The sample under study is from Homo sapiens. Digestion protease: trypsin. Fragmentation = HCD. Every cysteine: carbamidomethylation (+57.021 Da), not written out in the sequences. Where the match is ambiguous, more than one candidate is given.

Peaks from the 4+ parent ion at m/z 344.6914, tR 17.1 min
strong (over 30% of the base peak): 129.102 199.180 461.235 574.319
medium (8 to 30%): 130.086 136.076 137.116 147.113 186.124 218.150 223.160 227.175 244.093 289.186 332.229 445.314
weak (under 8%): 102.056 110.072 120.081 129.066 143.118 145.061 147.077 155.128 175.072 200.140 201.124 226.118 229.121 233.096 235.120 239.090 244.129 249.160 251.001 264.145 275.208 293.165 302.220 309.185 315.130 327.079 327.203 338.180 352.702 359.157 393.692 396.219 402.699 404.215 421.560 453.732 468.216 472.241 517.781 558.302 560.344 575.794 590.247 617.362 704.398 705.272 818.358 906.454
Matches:
  LLDKN[Deamidated]SSGDIGKK (99%)
PTMs: deamidation on N5
Calculated mass: 1374.7355 Da
Cleavages seen: 12 of 12
Protein: SPARC-related modular calcium-binding protein 2 (SMOC2, Q9H3U7)
Species: Homo sapiens
Neutral mass: 1374.736 Da
Order not fixed by the main ion series: none
Labelled peaks:
147.113 y1
275.208 y2
332.229 y3
445.314 y4
223.160 y4^2
560.344 y5
617.362 y6
309.185 y6^2
704.398 y7
352.702 y7^2
396.219 y8^2
906.454 y9
453.732 y9^2
517.781 y10^2
421.560 y12^3
227.175 b2
293.165 b5^2
129.102 y1-18
130.086 y1-17
199.180 a2
359.157 int DKN[Deamidated]
472.241 int LDKN[Deamidated]